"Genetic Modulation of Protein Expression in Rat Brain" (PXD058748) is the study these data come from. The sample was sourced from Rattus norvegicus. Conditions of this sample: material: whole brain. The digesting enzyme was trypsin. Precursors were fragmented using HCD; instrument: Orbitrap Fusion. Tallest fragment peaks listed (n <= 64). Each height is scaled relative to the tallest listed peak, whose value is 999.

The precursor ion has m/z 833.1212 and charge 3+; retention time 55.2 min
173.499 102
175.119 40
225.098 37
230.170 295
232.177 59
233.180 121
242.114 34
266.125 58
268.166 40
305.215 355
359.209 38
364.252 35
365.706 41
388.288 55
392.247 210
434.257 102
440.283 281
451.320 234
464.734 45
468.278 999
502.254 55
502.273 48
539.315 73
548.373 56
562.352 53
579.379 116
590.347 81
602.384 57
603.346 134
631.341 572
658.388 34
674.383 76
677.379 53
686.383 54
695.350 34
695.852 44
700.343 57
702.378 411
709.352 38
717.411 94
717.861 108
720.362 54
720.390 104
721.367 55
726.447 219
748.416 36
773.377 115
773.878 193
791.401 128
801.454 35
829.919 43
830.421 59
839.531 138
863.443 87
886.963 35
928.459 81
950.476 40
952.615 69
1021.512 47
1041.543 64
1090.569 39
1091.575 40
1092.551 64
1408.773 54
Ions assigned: 451.32 -> y1 +K(+304.21) | 579.38 -> y2 +Q | 726.45 -> y3 +F | 839.53 -> y4 +I | 952.62 -> y5 +I | 434.26 -> b1 +(+304.21)-E | 590.35 -> b3 +GV | 677.38 -> b4 +S | 748.42 -> b5 +A | 863.44 -> b6 +D | 950.48 -> b7 +S | 1021.51 -> b8 +A | 1092.55 -> b9 +A | 709.35 -> b12 2+ +TSH | 773.38 -> b13 2+ +Q | 829.92 -> b14 2+ +I | 700.34 -> b12-H2O 2+ | 562.35 -> a3 | 305.22 -> cleaved tag | 773.88 -> b13 2+ isotope | 830.42 -> b14 2+ isotope
Best match: (+304.21)-EGVSADSAATSHQIIFQK(+304.21)
P(correct): 99%
Modifications: a TMTpro tag on the N-terminus and a TMTpro tag on K18; Elemental formula: C97[13C]14H179N25[15N]4O35; Explained intensity: 30%; Cleavages seen: 14 of 17; Protein: Type II brain 4.1 minor isoform (Q9JMB2); Location: 633-650; Protein's organism: Rattus norvegicus; Residues whose order the peaks leave open: G2-V3, T10-H12